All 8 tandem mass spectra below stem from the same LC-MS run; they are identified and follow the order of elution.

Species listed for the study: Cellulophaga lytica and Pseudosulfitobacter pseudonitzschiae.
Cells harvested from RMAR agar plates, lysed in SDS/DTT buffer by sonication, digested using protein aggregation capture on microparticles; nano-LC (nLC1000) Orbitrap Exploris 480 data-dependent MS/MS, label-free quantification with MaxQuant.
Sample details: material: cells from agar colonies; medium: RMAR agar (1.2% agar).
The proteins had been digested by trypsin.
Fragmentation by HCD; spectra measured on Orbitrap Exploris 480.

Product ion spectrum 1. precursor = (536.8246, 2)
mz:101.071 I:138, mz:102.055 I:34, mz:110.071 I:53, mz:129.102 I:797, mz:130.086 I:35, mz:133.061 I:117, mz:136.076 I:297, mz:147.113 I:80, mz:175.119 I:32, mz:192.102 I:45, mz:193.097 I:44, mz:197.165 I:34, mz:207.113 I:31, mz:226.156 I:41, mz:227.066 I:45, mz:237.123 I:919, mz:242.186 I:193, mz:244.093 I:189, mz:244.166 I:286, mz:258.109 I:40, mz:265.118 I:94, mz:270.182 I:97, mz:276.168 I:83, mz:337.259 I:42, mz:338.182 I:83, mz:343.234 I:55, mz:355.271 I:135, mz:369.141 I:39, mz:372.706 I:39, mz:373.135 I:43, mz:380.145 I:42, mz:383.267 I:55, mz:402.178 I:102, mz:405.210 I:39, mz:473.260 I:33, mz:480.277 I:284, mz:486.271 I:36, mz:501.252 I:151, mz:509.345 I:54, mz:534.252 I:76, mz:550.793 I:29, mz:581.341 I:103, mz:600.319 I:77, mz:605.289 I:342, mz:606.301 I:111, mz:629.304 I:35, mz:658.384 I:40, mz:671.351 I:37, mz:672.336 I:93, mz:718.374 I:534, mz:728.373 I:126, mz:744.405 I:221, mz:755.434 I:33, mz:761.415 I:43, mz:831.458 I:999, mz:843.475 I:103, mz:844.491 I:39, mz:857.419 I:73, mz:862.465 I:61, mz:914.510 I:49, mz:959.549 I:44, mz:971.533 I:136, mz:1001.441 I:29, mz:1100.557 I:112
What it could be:
  LKLLAEETR, probability 99%
Peak annotations: 102.055 = imm E; 175.119 = y1; 242.186 = b2; 276.168 = y2; 337.259 = b3-H2O; 355.271 = b3; 405.210 = y3; 480.277 = y8++; 534.252 = y4; 605.289 = y5; 718.374 = y6; 831.458 = y7; 959.549 = y8
Likely co-fragmented peptide: TYDQEGAVYTHVPK (3+), giving 147.113 = y1; 244.166 = y2; 265.118 = b2; 343.234 = y3; 380.145 = b3; 581.341 = y5; 744.405 = y6; 843.475 = y7; 914.510 = y8; 971.533 = y9

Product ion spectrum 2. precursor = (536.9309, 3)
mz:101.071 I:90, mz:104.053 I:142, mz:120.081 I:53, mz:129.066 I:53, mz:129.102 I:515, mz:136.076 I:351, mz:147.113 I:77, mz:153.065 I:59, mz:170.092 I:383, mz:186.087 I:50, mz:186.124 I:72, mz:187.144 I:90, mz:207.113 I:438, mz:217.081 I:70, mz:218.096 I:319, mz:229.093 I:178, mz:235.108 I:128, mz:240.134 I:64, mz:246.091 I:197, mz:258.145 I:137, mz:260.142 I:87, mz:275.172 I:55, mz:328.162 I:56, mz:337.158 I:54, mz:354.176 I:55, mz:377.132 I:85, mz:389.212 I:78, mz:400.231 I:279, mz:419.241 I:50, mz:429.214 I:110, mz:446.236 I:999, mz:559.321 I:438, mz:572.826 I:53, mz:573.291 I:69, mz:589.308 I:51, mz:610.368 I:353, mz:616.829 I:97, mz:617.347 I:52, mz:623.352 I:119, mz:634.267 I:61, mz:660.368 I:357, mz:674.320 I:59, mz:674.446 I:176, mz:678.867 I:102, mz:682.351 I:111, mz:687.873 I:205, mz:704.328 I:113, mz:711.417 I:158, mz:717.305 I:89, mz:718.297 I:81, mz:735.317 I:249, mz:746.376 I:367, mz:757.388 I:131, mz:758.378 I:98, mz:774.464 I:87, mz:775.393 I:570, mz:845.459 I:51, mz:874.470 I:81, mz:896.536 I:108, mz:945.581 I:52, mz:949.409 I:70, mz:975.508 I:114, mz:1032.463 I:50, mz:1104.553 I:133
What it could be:
  NMMKETVDTLGNQK, probability 99%
Peak annotations: 101.071 = imm Q; 104.053 = imm M; 129.102 = y1-H2O; 147.113 = y1; 217.081 = int DT; 218.096 = a2; 246.091 = b2; 258.145 = y2-NH3; 260.142 = int MK; 275.172 = y2; 377.132 = b3; 389.212 = y3; 429.214 = y4-NH3; 446.236 = y4; 559.321 = y5; 616.829 = y11++; 634.267 = b5; 660.368 = y6; 682.351 = y12++; 717.305 = b6-H2O; 718.297 = b6-NH3; 735.317 = b6; 757.388 = y7-H2O; 775.393 = y7; 874.470 = y8; 949.409 = b8; 975.508 = y9; 1104.553 = y10

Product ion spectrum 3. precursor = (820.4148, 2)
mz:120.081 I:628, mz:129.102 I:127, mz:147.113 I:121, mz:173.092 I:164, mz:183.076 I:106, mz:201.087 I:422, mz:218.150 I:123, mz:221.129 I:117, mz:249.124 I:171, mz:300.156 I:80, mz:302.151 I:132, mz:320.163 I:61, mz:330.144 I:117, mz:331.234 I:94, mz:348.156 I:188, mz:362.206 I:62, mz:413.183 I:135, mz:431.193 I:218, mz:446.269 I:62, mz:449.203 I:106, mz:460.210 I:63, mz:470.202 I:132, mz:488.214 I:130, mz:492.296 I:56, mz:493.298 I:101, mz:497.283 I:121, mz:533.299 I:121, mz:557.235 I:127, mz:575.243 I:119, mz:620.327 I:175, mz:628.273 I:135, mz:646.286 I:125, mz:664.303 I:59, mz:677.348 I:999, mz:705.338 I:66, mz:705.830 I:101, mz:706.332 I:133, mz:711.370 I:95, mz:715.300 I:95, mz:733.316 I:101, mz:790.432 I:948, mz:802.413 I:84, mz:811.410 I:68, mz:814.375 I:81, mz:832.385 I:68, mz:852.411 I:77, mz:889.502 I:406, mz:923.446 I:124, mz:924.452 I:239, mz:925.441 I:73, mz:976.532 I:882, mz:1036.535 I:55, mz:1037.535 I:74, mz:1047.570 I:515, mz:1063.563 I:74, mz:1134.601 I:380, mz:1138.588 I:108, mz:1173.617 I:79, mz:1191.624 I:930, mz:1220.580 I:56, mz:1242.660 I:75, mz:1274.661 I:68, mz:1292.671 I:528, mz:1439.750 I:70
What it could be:
  EAFTGSASVIGSSDLAK, probability 99%
Peak annotations: 120.081 = imm F; 129.102 = y1-H2O; 147.113 = y1; 173.092 = a2; 183.076 = b2-H2O; 201.087 = b2; 218.150 = y2; 221.129 = int FT-CO; 249.124 = int FT; 300.156 = int DLA; 320.163 = a3; 330.144 = b3-H2O; 331.234 = y3; 348.156 = b3; 431.193 = b4-H2O; 449.203 = b4; 488.214 = b5-H2O; 533.299 = y5; 575.243 = b6-H2O; 620.327 = y6; 646.286 = b7-H2O; 677.348 = y7; 711.370 = y15-H2O++; 733.316 = b8-H2O; 790.432 = y8; 811.410 = precursor-H2O++; 832.385 = b9-H2O; 889.502 = y9; 976.532 = y10; 1047.570 = y11; 1134.601 = y12; 1173.617 = y13-H2O; 1191.624 = y13; 1274.661 = y14-H2O; 1292.671 = y14; 1439.750 = y15

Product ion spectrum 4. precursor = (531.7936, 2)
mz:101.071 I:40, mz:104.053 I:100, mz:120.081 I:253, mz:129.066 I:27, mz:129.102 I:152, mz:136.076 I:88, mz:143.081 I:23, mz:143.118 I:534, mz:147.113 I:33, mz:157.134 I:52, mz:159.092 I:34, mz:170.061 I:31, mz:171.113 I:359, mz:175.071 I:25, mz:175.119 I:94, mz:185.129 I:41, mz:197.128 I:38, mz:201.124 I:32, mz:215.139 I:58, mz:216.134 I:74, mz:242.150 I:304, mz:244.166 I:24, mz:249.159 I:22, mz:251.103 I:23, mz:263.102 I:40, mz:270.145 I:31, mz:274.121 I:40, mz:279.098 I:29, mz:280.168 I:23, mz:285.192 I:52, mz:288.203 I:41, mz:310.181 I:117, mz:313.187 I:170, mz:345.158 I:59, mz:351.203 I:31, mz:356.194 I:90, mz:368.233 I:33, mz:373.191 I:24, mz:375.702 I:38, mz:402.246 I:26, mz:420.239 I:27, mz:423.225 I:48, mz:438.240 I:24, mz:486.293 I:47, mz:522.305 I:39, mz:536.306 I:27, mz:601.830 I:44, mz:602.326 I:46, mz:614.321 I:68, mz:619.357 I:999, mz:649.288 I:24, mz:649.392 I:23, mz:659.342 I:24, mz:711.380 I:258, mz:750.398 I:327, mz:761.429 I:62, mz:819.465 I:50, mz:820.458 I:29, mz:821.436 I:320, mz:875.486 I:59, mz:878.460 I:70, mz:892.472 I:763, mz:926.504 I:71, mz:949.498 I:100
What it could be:
  AVAAMPTFVR, probability 99%
Peak annotations: 104.053 = imm M; 120.081 = imm F; 143.081 = int AA; 143.118 = a2; 171.113 = b2; 175.119 = y1; 242.150 = b3; 274.121 = int AAM; 285.192 = a4; 310.181 = y5++; 313.187 = b4; 373.191 = int VAAM; 375.702 = y6++; 522.305 = y4; 602.326 = y5-NH3; 619.357 = y5; 750.398 = y6; 821.436 = y7; 892.472 = y8

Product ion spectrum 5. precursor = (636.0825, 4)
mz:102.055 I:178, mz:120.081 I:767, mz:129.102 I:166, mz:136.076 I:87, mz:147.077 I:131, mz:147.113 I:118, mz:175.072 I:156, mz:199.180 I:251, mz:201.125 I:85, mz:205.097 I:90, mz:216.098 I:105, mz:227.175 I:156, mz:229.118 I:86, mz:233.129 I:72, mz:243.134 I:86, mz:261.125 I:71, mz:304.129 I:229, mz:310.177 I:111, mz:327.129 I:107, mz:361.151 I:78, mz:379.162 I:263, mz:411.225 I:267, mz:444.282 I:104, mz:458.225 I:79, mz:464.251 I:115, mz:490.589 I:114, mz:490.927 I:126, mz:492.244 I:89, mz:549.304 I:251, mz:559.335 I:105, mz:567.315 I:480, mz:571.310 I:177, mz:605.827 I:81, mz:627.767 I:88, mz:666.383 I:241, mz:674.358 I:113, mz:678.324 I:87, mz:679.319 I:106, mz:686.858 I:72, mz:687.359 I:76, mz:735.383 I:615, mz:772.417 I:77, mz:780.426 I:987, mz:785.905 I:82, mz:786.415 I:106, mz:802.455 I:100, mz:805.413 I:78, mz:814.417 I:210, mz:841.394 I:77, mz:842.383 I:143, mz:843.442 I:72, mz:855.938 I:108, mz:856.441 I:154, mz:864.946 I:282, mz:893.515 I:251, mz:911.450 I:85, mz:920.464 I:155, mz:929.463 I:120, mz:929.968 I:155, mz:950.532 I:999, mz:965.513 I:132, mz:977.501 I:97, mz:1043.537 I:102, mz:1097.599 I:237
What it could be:
  ILESQIETGTPYMLYKDAANRK, probability 99%
Peak annotations: 102.055 = imm E; 129.102 = y1-H2O; 136.076 = imm Y; 147.113 = y1; 199.180 = a2; 227.175 = b2; 458.225 = int LESQ; 490.589 = y12+++; 490.927 = y12+++ 13C; 559.335 = y5; 571.310 = b5; 666.383 = b6-H2O; 674.358 = y6; 686.858 = y11++; 687.359 = y11++ 13C; 735.383 = y12++; 785.905 = y13++; 802.455 = y7; 805.413 = y14-H2O++; 814.417 = y14++; 855.938 = y15-H2O++; 856.441 = y15-H2O++ 13C; 864.946 = y15++; 920.464 = y16-H2O++; 929.463 = y16++; 929.968 = y16++ 13C; 965.513 = y8; 977.501 = y17-NH3++

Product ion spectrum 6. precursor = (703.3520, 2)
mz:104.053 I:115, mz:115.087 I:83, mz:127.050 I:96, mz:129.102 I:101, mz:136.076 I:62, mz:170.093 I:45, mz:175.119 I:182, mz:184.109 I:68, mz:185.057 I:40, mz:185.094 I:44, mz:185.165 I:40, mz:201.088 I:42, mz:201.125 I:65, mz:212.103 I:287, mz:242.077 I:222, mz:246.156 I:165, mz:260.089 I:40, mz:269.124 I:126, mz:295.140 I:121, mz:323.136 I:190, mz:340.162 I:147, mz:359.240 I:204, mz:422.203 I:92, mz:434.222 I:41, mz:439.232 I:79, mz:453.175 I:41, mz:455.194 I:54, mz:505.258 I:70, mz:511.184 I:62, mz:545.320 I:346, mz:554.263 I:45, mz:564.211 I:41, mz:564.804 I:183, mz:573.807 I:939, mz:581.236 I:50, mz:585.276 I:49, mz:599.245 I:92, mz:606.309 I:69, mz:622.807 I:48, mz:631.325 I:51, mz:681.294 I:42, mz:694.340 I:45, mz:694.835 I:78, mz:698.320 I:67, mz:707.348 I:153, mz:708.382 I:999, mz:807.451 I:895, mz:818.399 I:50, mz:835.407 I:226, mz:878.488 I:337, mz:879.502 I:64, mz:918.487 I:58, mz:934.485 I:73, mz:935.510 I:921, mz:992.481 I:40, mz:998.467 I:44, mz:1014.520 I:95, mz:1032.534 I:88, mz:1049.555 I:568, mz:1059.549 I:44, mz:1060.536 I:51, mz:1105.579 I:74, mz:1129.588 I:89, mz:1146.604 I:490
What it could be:
  GSDPNGAVYWLAR, probability 99%
Peak annotations: 127.050 = b2-H2O; 136.076 = imm Y; 175.119 = y1; 184.109 = int PN-CO; 212.103 = int PN; 242.077 = b3-H2O; 246.156 = y2; 260.089 = b3; 269.124 = int PNG; 340.162 = int PNGA; 359.240 = y3; 439.232 = int PNGAV; 453.175 = b5-H2O; 511.184 = b6-NH3; 545.320 = y4; 573.807 = y10++; 581.236 = b7-H2O; 599.245 = b7; 622.807 = y11-NH3++; 631.325 = y11++; 694.340 = precursor-H2O++; 694.835 = precursor-NH3++; 708.382 = y5; 807.451 = y6; 878.488 = y7; 918.487 = y8-NH3; 935.510 = y8; 1032.534 = y9-NH3; 1049.555 = y9; 1129.588 = y10-NH3; 1146.604 = y10

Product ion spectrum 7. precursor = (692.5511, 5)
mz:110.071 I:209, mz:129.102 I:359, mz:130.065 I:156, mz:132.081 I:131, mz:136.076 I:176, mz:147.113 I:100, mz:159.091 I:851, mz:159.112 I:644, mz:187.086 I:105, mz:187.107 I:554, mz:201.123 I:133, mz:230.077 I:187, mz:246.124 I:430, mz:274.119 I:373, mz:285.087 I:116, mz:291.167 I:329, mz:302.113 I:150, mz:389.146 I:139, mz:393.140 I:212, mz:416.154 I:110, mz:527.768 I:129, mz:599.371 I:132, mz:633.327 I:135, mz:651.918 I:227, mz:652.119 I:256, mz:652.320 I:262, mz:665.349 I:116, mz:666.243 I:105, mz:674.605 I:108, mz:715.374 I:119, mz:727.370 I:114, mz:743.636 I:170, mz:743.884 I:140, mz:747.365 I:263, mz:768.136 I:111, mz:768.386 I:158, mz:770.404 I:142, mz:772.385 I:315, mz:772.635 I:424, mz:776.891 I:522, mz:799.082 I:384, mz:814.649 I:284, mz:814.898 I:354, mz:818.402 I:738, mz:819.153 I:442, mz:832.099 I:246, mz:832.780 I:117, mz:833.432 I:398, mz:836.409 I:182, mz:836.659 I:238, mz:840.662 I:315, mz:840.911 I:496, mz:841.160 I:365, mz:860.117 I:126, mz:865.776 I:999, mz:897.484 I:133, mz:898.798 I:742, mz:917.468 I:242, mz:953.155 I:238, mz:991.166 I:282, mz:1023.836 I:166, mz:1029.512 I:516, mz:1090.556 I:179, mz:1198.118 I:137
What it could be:
  VSWDNYVTVSKADAEKLGLVNDHVANGGLDGSK, probability 99%
Peak annotations: 110.071 = imm H; 129.102 = y1-H2O; 136.076 = imm Y; 147.113 = y1; 159.091 = imm W; 159.112 = a2; 187.107 = b2; 201.123 = int VT; 230.077 = int DN; 246.124 = int SW-CO; 274.119 = int SW; 291.167 = y3; 302.113 = int WD; 389.146 = int SWD; 393.140 = int DNY; 416.154 = int WDN; 527.768 = y11++; 633.327 = y7; 665.349 = y20+++; 727.370 = y22+++; 747.365 = y8; 768.386 = y16-NH3++; 776.891 = y16++; 799.082 = y24+++; 818.402 = y9; 832.099 = y25+++; 833.432 = y17++; 865.776 = y26+++; 897.484 = y18++; 898.798 = y27+++; 917.468 = y10; 953.155 = y28+++; 991.166 = y29+++; 1029.512 = y30+++; 1090.556 = y22++; 1198.118 = y24++

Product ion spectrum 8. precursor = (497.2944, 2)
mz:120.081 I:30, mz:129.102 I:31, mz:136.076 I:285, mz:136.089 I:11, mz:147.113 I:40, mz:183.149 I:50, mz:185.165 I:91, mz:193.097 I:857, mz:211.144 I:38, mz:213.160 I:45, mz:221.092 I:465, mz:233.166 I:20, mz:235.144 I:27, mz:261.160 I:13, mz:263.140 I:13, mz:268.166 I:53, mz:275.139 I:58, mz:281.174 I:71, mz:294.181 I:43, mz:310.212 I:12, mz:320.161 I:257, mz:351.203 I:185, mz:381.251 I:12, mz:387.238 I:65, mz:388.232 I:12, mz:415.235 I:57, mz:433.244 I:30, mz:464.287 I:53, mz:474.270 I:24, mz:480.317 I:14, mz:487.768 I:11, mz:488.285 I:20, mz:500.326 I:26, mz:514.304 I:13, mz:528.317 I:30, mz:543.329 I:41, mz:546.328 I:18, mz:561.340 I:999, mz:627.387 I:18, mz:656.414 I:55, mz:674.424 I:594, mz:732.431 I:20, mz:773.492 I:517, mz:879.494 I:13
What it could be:
  GYVLPIGFK, probability 99%
Peak annotations: 120.081 = imm F; 129.102 = y1-H2O; 136.076 = imm Y; 147.113 = y1; 183.149 = int LP-CO; 185.165 = int VL-CO; 193.097 = a2; 211.144 = int LP; 213.160 = int VL; 221.092 = b2; 235.144 = int YV-CO; 263.140 = int YV; 268.166 = int PIG; 281.174 = y5++; 294.181 = y2; 310.212 = int VLP; 320.161 = b3; 351.203 = y3; 381.251 = int LPIG; 415.235 = b4-H2O; 433.244 = b4; 464.287 = y4; 488.285 = precursor-H2O++; 561.340 = y5; 674.424 = y6; 773.492 = y7